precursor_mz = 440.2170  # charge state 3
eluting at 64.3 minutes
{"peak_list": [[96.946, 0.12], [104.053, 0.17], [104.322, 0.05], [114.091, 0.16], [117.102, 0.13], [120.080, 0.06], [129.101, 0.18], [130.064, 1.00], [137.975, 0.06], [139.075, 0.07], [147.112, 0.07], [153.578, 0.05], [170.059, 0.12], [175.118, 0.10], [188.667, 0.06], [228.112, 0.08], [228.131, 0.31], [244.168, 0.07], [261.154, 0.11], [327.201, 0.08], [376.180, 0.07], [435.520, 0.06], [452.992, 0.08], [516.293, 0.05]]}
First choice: VQVIDAMWDNK
Certainty: 99%
PTMs: none | Molecular formula: C58H91N15O18S | Calculated mass: 1317.6387 Da | Bonds covered: 5 of 10 | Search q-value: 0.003 | Protein match: YokE-like PH domain-containing protein (NITMOv2_0928, A0A0K2G9U2)
Fragment matches: 147.112 y(1), 261.154 y(2), 376.180 y(3), 228.131 b(2), 327.201 b(3), 129.101 y(1)-H2O, 104.053 imm. M

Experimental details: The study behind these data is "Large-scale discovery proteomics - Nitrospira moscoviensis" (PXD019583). The sample under study is from Nitrospira moscoviensis. For digestion, trypsin was used. The mass spectrometer was Q Exactive.